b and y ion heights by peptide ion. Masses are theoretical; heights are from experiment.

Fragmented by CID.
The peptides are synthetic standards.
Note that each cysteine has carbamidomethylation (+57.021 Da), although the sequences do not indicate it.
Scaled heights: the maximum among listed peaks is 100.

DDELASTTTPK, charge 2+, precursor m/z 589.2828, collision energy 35
231.061 8 b2
244.166 19 y2
345.213 44 y3
360.104 32 b3
446.261 11 y4
473.188 58 b4
474.256 12 y9^2
544.225 56 b5
547.309 18 y5
631.257 10 b6
634.341 72 y6
705.378 100 y7
732.305 4 b7
818.462 30 y8
833.352 22 b8
934.400 17 b9
947.504 10 y9

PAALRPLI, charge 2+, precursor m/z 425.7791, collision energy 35
132.102 2 y1
169.097 30 b2
240.134 15 b3
303.690 2 b6^2
341.734 1 y6^2
342.239 9 y3
353.218 5 b4
360.232 27 b7^2
498.340 17 y4
509.319 14 b5
611.424 24 y5
682.461 100 y6
719.456 6 b7
753.498 38 y7

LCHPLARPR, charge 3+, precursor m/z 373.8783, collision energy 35
175.119 3 y1
250.159 2 y4^2
274.122 23 b2
306.701 1 y5^2
346.681 3 b6^2
355.227 43 y6^2
411.181 7 b3
423.756 100 y7^2
424.732 64 b7^2
428.273 2 y3
499.310 2 y4
503.772 22 y8^2
612.394 2 y5
709.447 1 y6

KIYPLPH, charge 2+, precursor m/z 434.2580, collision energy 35
156.077 18 y1
242.186 12 b2
253.130 59 y2
313.668 3 y5^2
366.214 4 y3
370.211 2 y6^2
405.250 24 b3
463.266 57 y4
502.302 3 b4
615.386 36 b5
626.330 100 y5
712.439 21 b6
739.414 54 y6

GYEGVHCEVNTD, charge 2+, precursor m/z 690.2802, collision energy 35
221.092 1 b2
235.092 9 y2
349.135 8 y3
350.135 3 b3
448.204 4 y4
487.206 1 y8^2
506.225 6 b5
515.717 2 y9^2
516.216 5 b9^2
573.238 14 b10^2
577.246 2 y5
580.238 7 y10^2
623.761 100 b11^2
643.283 13 b6
737.277 4 y6
803.314 3 b7
874.336 10 y7
932.357 19 b8
973.404 2 y8
1030.426 10 y9
1031.425 76 b9
1145.468 38 b10
1159.468 2 y10

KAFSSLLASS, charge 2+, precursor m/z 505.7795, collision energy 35
193.082 23 y2
200.139 2 b2
261.140 4 b5^2
264.119 10 y3
317.682 1 b6^2
347.208 6 b3
374.224 5 b7^2
377.203 11 y4
409.742 18 b8^2
434.240 8 b4
453.258 63 b9^2
490.287 13 y5
521.272 4 b5
577.319 5 y6
634.356 24 b6
664.351 9 y7
747.440 53 b7
811.420 3 y8
818.477 100 b8
882.457 2 y9
905.509 30 b9

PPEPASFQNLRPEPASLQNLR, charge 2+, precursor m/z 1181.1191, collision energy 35
730.421 2 y6
854.404 2 b8
898.510 33 y8
935.500 3 y16^2
968.447 1 b9
1019.545 100 y18^2
1037.521 3 b19^2
1081.531 1 b10
1084.066 39 y19^2
1094.063 4 b20^2
1124.606 21 y10
1132.593 8 y20^2
1237.632 8 b11
1393.791 1 y12
1463.728 23 b13
1631.818 1 b15

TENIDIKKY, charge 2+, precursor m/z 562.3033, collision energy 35
182.081 12 y1
231.098 57 b2
310.176 41 y2
345.140 37 b3
438.271 44 y3
447.258 100 y7^2
458.225 20 b4
471.766 47 b8^2
511.779 13 y8^2
551.355 52 y4
573.251 24 b5
666.382 80 y5
686.336 27 b6
779.466 31 y6
814.430 7 b7
893.509 97 y7
942.525 25 b8
1022.552 2 y8

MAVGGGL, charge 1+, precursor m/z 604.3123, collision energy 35
189.123 5 y2
203.085 5 b2
246.145 7 y3
302.153 18 b3
303.166 32 y4
359.175 18 b4
402.235 100 y5
416.196 25 b5
473.272 51 y6

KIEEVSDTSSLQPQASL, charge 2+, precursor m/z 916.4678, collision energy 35
495.243 2 b9^2
515.282 60 y5
599.340 10 b5
643.341 16 y6
686.372 3 b6
756.425 2 y7
771.886 4 b14^2
801.399 10 b7
807.404 19 b15^2
843.457 6 y8
850.921 19 b16^2
902.447 5 b8
930.489 3 y9
989.479 8 b9
1031.537 4 y10
1076.511 5 b10
1146.564 3 y11
1189.595 32 b11
1233.596 11 y12
1317.653 100 b12
1332.664 2 y13
1461.707 2 y14
1542.765 1 b14